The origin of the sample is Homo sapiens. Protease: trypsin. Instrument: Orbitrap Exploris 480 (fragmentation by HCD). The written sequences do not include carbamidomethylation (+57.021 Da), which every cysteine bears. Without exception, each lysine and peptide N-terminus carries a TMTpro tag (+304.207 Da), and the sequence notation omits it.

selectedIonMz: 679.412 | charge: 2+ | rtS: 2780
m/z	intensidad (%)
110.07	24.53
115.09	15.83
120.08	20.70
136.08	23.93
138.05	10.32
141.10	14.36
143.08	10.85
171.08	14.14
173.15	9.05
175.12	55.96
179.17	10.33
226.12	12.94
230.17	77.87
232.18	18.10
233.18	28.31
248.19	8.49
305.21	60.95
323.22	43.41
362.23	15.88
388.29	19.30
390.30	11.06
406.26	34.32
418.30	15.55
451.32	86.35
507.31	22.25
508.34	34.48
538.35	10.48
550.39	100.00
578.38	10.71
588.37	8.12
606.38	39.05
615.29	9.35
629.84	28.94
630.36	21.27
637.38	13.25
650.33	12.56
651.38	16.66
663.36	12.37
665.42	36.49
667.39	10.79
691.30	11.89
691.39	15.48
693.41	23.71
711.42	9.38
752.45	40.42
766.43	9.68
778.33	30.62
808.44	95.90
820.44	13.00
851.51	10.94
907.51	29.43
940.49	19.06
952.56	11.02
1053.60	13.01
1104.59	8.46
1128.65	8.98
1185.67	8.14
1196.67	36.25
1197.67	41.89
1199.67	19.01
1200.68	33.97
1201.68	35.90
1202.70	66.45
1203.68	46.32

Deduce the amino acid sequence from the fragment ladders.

Charge 2+ and m/z 679.412 put the neutral mass of the precursor at 1356.809 Da.

y series, C-terminal end first, starting from the mass of water plus a proton (19.018):
y1 451.32: +432.30 = K(+304.21)
y2 550.39: +99.07 = V
y3 665.42: +115.03 = perhaps D
y4 752.45: +87.03 = S
y5 851.51: +99.06 = V
y6 952.56: +101.05 = T
From the end of the y ladder to the whole peptide (MH+): 405.26 = T with the terminal +304.21

b ladder from the N-terminus, baseline proton = 1.007:
b1 406.26: +405.25 = T with the terminal +304.21
b2 507.31: +101.05 = T
b3 606.38: +99.07 = V
b4 693.41: +87.03 = S
b5 808.44: +115.03 = perhaps D
b6 907.51: +99.07 = V
Interval from the last b ion to the full peptide (MH+ less H2O): 432.30 = K(+304.21)

That gives TTVS[115.03]VK; these steps do not settle the rest.

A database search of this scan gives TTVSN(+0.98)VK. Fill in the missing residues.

Gap 115.03 -> N(+0.98) (115.027)
Its calculated mass is 1356.811 Da, and the precursor gives 1356.809.

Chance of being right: 99%
Interpreted peaks: {"cleaved tag": 305.21, "b1": 406.26, "y1": 451.32, "b2": 507.31, "y2": 550.39, "a3": 578.38, "b3-H2O": 588.37, "b3": 606.38, "y3": 665.42, "b4": 693.41, "y4": 752.45, "b5": 808.44, "y5": 851.51, "b6": 907.51, "y6": 952.56}